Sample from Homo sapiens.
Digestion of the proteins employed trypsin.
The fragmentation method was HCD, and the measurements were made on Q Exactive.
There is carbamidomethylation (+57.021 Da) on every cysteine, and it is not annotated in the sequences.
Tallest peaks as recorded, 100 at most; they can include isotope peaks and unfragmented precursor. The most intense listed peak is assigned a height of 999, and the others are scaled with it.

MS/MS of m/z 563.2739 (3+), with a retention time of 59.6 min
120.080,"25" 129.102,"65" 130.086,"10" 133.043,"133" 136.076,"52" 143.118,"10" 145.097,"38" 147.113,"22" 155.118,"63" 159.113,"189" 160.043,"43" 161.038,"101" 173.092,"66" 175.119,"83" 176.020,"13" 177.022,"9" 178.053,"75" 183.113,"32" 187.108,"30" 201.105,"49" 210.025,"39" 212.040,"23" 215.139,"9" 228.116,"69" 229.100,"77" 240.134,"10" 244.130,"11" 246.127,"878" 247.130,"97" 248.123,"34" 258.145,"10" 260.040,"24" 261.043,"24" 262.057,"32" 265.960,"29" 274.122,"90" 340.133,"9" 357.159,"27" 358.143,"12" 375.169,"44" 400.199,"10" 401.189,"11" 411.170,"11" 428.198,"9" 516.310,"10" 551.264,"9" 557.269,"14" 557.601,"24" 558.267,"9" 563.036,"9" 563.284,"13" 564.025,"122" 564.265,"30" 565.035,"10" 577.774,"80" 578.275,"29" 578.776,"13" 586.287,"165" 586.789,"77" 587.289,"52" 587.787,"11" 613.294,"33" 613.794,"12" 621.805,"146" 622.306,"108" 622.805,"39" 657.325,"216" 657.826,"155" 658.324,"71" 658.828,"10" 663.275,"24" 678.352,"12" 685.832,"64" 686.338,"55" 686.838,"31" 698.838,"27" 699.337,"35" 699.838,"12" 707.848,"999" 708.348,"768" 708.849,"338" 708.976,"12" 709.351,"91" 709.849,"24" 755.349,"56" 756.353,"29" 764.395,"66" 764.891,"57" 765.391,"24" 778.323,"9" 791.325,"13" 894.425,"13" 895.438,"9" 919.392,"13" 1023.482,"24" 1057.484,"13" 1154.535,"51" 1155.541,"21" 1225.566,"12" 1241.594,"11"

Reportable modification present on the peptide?
Modifications to report: none.

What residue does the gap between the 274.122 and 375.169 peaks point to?
The distance between the peaks is 101.047, which fits the residue mass of threonine (T), 101.048.

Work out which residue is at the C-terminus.
Arginine (R).

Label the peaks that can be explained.
133.043 = a1, 136.076 = imm. Y, 145.097 = int. TA-CO, 173.092 = int. TA, 175.119 = y1, 215.139 = int. IT, 240.134 = int. AAP, 244.130 = int. TAA, 246.127 = a2, 247.130 = a2 iso1, 258.145 = int. GIS, 274.122 = b2, 357.159 = b3-H2O, 375.169 = b3, 428.198 = b4-H2O, 557.269 = precursor-H2O 3+, 557.601 = precursor-NH3 3+, 577.774 = y9-NH3 2+, 578.275 = y9-NH3 2+ iso1, 578.776 = y9-NH3 2+ iso2, 586.287 = y9 2+, 586.789 = y9 2+ iso1, 587.289 = y9 2+ iso2, 587.787 = y9 2+ iso3, 613.294 = y10-NH3 2+, 613.794 = y10-NH3 2+ iso1, 621.805 = y10 2+, 622.306 = y10 2+ iso1, 622.805 = y10 2+ iso2, 657.325 = y11 2+, 657.826 = y11 2+ iso1, 658.324 = y11 2+ iso2, 658.828 = y11 2+ iso3, 698.838 = y12-H2O 2+, 699.337 = y12-NH3 2+, 699.838 = y12-NH3 2+ iso1, 707.848 = y12 2+, 708.348 = y12 2+ iso1, 708.849 = y12 2+ iso2, 709.351 = y12 2+ iso3, 755.349 = y6, 756.353 = y6 iso1, 764.395 = y13 2+, 764.891 = y13 2+ iso1, 765.391 = y13 2+ iso2, 894.425 = y7-NH3, 1057.484 = y8-NH3, 1154.535 = y9-NH3, 1155.541 = y9-NH3 iso1, 1225.566 = y10-NH3

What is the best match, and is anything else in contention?
CITAAPYRGISCYR (prob. 99%)